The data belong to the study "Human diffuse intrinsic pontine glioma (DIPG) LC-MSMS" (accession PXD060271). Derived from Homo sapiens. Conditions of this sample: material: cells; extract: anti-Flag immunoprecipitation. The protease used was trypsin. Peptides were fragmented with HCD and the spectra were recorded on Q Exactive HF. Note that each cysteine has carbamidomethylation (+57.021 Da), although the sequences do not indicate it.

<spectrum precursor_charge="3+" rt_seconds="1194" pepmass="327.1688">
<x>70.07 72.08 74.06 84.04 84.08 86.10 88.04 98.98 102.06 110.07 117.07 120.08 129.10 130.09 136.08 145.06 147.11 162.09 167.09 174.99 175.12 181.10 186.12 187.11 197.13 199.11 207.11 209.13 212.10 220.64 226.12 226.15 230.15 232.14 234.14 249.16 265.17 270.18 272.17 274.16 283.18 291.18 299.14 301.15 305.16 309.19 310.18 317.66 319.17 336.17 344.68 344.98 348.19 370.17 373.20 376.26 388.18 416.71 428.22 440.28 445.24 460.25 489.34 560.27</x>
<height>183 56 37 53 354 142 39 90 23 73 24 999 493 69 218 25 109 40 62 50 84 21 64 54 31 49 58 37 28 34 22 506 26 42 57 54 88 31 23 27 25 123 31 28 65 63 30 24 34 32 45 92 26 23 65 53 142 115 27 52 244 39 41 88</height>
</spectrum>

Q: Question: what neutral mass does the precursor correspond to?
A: Evaluating 3 × (m/z − 1.00728) gives 978.485 Da.

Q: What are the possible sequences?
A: {"FSGKDPNSK": 0.99}

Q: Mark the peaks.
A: 70.07: P immonium | 74.06: y(1)^2+ | 84.08: K-NH3 immonium | 88.04: D immonium | 120.08: F immonium | 129.10: y(1)-H2O | 130.09: y(1)-NH3 | 147.11: y(1) | 207.11: a(2) | 234.14: y(2) | 299.14: int PNS | 301.15: int GKD | 336.17: y(6)-NH3^2+ | 344.68: y(6)^2+ | 348.19: y(3) | 373.20: y(7)^2+ | 388.18: int SGKD | 416.71: y(8)^2+ | 428.22: y(4)-NH3 | 445.24: y(4) | 560.27: y(5)

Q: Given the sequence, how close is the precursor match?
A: Calculated m/z 327.1663 implies an error of +7.7 ppm.

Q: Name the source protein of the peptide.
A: DNA-dependent protein kinase catalytic subunit (PRKDC, P78527), residues 2260 to 2268.

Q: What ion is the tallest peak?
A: mz=120.08; ion=F immonium; description=the immonium ion of phenylalanine

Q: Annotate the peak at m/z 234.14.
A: The m/z 234.14 peak is y(2), meaning the last 2 residues (SK), charge 1+.